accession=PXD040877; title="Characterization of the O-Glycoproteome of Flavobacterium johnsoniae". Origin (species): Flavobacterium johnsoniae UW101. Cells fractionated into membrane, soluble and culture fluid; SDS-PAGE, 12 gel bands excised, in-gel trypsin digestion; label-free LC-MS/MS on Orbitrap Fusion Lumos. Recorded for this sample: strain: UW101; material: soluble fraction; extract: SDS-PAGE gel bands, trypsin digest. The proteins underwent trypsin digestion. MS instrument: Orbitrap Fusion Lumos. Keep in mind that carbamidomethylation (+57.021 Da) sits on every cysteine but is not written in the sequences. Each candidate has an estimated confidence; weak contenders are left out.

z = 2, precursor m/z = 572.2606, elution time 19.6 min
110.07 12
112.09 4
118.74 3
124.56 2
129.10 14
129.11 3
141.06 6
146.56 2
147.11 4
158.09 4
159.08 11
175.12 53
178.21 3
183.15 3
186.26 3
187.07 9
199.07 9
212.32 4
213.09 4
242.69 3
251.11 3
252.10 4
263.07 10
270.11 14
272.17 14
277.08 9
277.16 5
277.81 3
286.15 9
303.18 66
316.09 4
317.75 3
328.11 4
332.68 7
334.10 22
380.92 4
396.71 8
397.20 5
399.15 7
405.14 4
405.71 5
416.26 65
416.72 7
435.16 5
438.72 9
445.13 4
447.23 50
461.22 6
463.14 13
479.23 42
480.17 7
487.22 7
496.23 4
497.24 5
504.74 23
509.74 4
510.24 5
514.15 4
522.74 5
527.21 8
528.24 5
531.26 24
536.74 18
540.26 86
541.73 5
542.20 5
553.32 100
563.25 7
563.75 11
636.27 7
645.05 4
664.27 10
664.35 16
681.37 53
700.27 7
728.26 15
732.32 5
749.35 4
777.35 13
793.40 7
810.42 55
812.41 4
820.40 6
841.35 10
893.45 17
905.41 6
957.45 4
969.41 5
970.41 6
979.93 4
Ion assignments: 175.12 = y1, 303.18 = y2, 416.26 = y3, 553.32 = y4, 277.16 = y4^2, 681.37 = y5, 810.42 = y6, 405.71 = y6^2, 957.45 = y7, 479.23 = y7^2, 536.74 = y8^2, 187.07 = b2, 334.10 = b3, 463.14 = b4, 728.26 = b6, 841.35 = b7, 969.41 = b8, 158.09 = y1-17, 286.15 = y2-17, 664.35 = y5-17, 332.68 = y5-17^2, 793.40 = y6-17, 396.71 = y6-18^2, 397.20 = y6-17^2, 893.45 = y7-64, 447.23 = y7-64^2, 504.74 = y8-64^2, 270.11 = b3-64, 316.09 = b3-18, 399.15 = b4-64, 445.13 = b4-18, 527.21 = b5-64, 664.27 = b6-64, 777.35 = b7-64, 905.41 = b8-64, 159.08 = a2, 700.27 = a6, 540.26 = prec-64^2, 563.25 = prec-18^2, 563.75 = prec-17^2, 263.07 = int DM(ox), 277.08 = int M(ox)E, 405.14 = int M(ox)EQ, 542.20 = int M(ox)EQH, 110.07 = imm. H, 112.09 = imm. R-17, 970.41 = b8 13C
Peptide call: ADM(ox)EQHIQR
Assignment confidence: firm
Modifications: oxidation on M3 | Formula: C45H74N16O17S | Error: -6.3 ppm | Share of listed intensity explained: 80% | Bonds covered: 8 of 8 | Species: Flavobacterium johnsoniae | Observed mass: 1142.507 Da